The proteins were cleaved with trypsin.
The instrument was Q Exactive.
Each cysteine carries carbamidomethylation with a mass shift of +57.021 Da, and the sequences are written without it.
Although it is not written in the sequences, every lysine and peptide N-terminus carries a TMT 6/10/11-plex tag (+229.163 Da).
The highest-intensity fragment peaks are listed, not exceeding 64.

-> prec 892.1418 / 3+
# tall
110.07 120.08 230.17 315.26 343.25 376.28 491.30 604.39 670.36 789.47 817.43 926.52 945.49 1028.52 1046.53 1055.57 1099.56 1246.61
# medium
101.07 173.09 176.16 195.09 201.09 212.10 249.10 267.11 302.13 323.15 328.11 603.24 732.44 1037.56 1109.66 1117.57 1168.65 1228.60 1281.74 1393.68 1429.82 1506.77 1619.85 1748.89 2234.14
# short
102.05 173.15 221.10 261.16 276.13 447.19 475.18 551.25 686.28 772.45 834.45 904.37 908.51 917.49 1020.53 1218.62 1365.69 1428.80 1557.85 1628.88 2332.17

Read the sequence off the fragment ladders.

A precursor at m/z 892.1418 with charge 3+ means a neutral mass of 2673.404 Da.

The y ions, taken from the C-terminus, build up from water plus a proton (19.018):
y1 376.28: +357.26 = K(+229.16)
y2 491.30: +115.02 = D
y3 604.39: +113.09 = L/I
y4 732.44: +128.05 = Q
y5 789.47: +57.03 = G
y6 926.52: +137.05 = H
y7 1055.57: +129.05 = E
y8 1168.65: +113.08 = L/I
y9 1281.74: +113.09 = L/I
y10 1428.80: +147.06 = F
y11 1557.85: +129.05 = E
y12 1628.88: +71.03 = A
y ion 2332.17: +703.29 = an unread stretch
From the final y ion to the whole peptide (MH+): 342.24 = L/I with the terminal +229.16

From the N-terminus, the b series, with one proton (1.007) as its origin:
b1 343.25: +342.24 = L/I with the terminal +229.16
b ion 670.36: +327.11 = an unread stretch
b ion 817.43: +147.07 = F
b ion 945.49: +128.06 = Q
b ion 1046.53: +101.04 = T
b ion 1117.57: +71.04 = A
b ion 1246.61: +129.04 = E
b ion 1393.68: +147.07 = F
b ion 1506.77: +113.09 = L/I
b ion 1619.85: +113.08 = L/I
b ion 1748.89: +129.04 = E

Combined: L(327.11 Da)FQTAEFLLEHGQLDK. These steps give only the mass of each gap. I and L are not distinguished.

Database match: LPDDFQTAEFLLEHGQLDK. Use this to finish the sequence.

The gap of 327.11 is PDD, calculated 327.107.
Whole peptide: calculated 2673.406 Da, measured 2673.404.

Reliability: 99%
Fragment ions: {"101.07": "imm(Q)", "102.05": "imm(E)", "110.07": "imm(H)", "120.08": "imm(F)", "173.09": "int TA", "195.09": "int HG", "201.09": "int AE", "230.17": "whole tag", "249.10": "int EH-18", "261.16": "int FL", "267.11": "int EH", "276.13": "int FQ", "302.13": "int TAE", "315.26": "a1", "323.15": "int HGQ", "328.11": "int PDD", "343.25": "b1", "376.28": "y1", "475.18": "int PDDF", "491.30": "y2", "603.24": "int PDDFQ", "604.39": "y3", "670.36": "b4", "732.44": "y4", "772.45": "y5-17", "789.47": "y5", "817.43": "b5", "908.51": "y6-18", "917.49": "a6", "926.52": "y6", "945.49": "b6", "1028.52": "b7-18", "1037.56": "y7-18", "1046.53": "b7", "1055.57": "y7", "1099.56": "b8-18", "1117.57": "b8", "1168.65": "y8", "1218.62": "a9", "1228.60": "b9-18", "1246.61": "b9", "1281.74": "y9", "1365.69": "a10", "1393.68": "b10", "1428.80": "y10", "1506.77": "b11", "1557.85": "y11", "1619.85": "b12", "1628.88": "y12", "1748.89": "b13", "2332.17": "y18"}